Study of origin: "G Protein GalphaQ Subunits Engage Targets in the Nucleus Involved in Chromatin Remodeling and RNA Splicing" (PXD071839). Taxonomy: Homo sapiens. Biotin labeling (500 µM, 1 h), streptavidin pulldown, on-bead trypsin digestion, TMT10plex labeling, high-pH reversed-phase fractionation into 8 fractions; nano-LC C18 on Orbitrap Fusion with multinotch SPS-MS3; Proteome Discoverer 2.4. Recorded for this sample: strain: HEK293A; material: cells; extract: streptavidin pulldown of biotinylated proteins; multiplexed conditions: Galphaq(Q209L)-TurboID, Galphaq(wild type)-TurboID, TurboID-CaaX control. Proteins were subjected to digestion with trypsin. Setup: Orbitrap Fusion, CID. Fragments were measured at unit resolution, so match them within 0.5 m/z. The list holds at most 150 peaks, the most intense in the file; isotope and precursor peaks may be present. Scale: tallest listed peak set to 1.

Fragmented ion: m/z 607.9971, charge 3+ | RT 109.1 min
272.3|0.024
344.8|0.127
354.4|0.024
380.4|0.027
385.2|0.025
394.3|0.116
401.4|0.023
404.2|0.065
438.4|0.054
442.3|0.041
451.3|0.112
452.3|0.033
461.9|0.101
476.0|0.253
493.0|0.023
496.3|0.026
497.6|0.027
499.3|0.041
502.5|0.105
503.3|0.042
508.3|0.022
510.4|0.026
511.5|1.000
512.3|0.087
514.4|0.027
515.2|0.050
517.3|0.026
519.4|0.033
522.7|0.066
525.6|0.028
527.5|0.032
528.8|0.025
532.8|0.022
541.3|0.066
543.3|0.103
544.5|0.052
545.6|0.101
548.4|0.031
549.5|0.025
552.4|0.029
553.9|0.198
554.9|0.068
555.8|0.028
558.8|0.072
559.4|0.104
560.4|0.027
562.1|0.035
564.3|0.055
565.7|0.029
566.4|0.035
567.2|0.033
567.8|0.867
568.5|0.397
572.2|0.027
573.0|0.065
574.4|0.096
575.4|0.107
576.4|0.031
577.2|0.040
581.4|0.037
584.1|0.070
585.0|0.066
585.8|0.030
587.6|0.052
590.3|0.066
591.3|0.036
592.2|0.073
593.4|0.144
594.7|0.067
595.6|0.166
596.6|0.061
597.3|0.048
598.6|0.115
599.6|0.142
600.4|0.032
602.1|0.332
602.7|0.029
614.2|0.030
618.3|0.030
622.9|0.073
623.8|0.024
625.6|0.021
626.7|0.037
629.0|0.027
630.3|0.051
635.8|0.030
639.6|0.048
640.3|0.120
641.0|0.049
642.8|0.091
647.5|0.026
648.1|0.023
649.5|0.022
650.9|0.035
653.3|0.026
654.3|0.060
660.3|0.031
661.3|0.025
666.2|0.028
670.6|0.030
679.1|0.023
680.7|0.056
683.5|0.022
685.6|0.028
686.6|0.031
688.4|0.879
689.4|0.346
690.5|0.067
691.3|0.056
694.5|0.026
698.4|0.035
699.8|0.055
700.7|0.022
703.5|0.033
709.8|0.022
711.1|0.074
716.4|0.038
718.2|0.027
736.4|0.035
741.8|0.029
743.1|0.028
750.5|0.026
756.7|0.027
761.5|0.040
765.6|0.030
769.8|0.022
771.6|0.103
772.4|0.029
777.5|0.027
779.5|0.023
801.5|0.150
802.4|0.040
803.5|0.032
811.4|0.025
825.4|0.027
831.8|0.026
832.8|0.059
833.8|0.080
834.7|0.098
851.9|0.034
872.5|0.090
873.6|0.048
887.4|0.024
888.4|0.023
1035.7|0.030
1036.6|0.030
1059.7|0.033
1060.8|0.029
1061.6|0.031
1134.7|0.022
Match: [+304.2071]-HTPFYALPSSLER (confidence 0.99)
PTMs: a TMTpro tag on the N-terminus | Monoisotopic mass: 1820.9746 Da | Backbone bonds with an ion: 6 of 12 | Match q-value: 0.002 | Protein match: YEATS domain-containing protein 2 (YEATS2, Q9ULM3) | Protein's organism: Homo sapiens | Observed mass: 1820.969 Da
Peak labels: y6++ = 344.8; b4++ = 394.3; b1 = 442.3; b5++ = 476.0; b6-H2O++ = 502.5; b6++ = 511.5; b2 = 543.3; b7++ = 567.8; y5-NH3 = 574.4; prec-H2O+++ = 602.1; b3 or y11++ = 640.3; y6 = 688.4; y6 isotope = 689.4; y7 = 801.5; y7 isotope = 802.4; y8 = 872.5; y8 isotope = 873.6; b7 = 1134.7